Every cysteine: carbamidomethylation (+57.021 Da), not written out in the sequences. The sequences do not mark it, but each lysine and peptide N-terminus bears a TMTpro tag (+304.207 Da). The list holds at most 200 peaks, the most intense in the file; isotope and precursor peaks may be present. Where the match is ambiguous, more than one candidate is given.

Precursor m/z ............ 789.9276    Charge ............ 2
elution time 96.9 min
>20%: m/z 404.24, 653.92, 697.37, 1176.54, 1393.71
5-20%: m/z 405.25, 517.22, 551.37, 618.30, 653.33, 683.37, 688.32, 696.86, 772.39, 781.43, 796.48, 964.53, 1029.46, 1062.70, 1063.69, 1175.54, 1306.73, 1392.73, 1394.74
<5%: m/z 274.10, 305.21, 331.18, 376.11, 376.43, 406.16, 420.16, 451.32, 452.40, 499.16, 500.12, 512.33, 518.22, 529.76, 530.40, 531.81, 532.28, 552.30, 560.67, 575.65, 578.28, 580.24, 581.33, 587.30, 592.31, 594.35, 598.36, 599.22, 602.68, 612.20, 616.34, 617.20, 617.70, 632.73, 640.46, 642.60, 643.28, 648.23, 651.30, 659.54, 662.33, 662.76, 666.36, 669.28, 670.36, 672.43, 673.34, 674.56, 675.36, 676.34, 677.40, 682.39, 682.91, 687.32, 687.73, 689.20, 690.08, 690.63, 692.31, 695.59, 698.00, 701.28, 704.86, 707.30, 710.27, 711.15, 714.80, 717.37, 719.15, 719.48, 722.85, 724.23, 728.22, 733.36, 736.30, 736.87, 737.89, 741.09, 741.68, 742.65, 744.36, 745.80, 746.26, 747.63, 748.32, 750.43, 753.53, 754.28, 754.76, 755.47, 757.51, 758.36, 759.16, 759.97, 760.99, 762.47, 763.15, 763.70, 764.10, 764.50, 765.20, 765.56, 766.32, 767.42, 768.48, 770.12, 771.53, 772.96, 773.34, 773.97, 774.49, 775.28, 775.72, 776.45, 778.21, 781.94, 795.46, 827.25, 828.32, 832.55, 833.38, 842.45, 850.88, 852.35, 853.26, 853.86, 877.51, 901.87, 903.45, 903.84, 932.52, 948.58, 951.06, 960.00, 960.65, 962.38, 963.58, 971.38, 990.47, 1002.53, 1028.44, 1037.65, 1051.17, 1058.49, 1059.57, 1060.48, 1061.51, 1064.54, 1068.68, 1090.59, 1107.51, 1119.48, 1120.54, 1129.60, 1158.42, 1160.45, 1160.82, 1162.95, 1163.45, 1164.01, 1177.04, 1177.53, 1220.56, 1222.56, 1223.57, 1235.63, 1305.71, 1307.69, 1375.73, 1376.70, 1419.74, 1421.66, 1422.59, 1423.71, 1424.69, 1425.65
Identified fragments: 274.10 (y3 +SPA) | 517.22 (y6 +GDA) | 616.34 (y7 +V) | 1175.54 (y12) | 404.24 (b1 +V) | 551.37 (b2 +F) | 795.46 (b4 +PF) | 963.58 (b6 +PA) | 1062.70 (b7 +V) | 1305.71 (b10 +GDA) | 1392.73 (b11 +S) | 598.36 (y7-H2O) | 766.32 (y9-H2O) | 767.42 (a4) | 405.25 (b1 isotope) | 518.22 (y6 isotope)
Match: VFPFPAVGDASPA 90%
Modifications: only the fixed ones
Elemental formula: C69[13C]7H112N14[15N]2O20
Precursor neutral mass: 1577.841 Da
Order not fixed by the main ion series: P3-F4, P5-A6, G8-A10, P12-A13

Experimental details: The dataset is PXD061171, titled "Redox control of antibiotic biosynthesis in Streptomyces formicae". The sample under study is from Streptomyces formicae. The digestion used trypsin. Instrument: Orbitrap Eclipse; fragmentation: CID. Fragment m/z values are accurate only to about 0.5.